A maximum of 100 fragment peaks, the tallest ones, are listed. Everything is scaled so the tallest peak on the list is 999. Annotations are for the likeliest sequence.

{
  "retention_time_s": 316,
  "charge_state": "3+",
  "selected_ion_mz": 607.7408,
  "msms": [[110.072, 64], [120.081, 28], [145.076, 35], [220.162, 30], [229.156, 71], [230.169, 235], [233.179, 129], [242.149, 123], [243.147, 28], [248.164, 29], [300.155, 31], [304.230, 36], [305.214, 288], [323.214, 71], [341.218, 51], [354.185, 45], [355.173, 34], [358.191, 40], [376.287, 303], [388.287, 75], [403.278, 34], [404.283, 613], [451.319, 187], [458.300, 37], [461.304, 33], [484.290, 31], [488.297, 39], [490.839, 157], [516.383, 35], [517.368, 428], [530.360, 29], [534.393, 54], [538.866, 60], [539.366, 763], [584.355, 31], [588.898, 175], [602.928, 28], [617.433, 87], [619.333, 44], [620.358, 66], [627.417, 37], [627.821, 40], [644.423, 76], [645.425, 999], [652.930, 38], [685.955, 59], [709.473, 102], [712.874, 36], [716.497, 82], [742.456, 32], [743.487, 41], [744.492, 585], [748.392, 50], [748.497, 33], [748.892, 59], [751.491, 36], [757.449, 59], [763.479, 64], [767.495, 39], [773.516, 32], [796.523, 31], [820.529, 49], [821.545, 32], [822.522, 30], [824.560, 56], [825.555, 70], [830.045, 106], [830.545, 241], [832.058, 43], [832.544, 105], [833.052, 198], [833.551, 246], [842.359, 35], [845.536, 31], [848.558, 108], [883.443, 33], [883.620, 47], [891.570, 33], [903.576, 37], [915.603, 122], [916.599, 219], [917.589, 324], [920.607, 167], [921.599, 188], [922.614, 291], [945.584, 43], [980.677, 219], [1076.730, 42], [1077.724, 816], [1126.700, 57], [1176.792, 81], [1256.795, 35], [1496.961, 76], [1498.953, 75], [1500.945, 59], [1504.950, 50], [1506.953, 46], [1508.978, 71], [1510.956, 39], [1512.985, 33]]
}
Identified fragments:
* 451.319 = y1 +K[+304.2071]
* 883.620 = y2 +K[+304.2071]
* 980.677 = y3 +P
* 490.839 = y3++
* 1077.724 = y4 +P
* 539.366 = y4++
* 1176.792 = y5 +V
* 588.898 = y5++
* 652.930 = y6++ +Q
* 709.473 = y7++ +I
* 404.283 = b1 +[+304.2071]-V
* 517.368 = b2 +I
* 645.425 = b3 +Q
* 744.492 = b4 +V
* 685.955 = b7++ +PPK[+304.2071]
* 627.417 = b3-H2O
* 376.287 = a1
* 617.433 = a3
* 716.497 = a4
* 242.149 = int(IQ)
* 341.218 = int(IQV)
* 530.360 = int(PK[+304.2071])
* 305.214 = intact tag
Best hit: [+304.2071]-VIQVPPK[+304.2071]K[+304.2071], 99%
Modified residues: a TMTpro tag on the N-terminus, a TMTpro tag on K7 and a TMTpro tag on K8; Monoisotopic mass: 1820.2069 Da; Matched intensity: 53%; Bond coverage: 7 of 7; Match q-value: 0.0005; Neutral mass: 1820.201 Da; Order taken from the database: none

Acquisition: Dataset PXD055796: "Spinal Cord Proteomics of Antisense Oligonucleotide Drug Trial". Species of origin: Homo sapiens. Recorded for this sample: run type: fraction series; material: spinal cord tissue; extract: high-pH reversed-phase peptide fraction; fraction: 49. The protease here was trypsin. Fragmentation was carried out by HCD, with Orbitrap Astral as the instrument.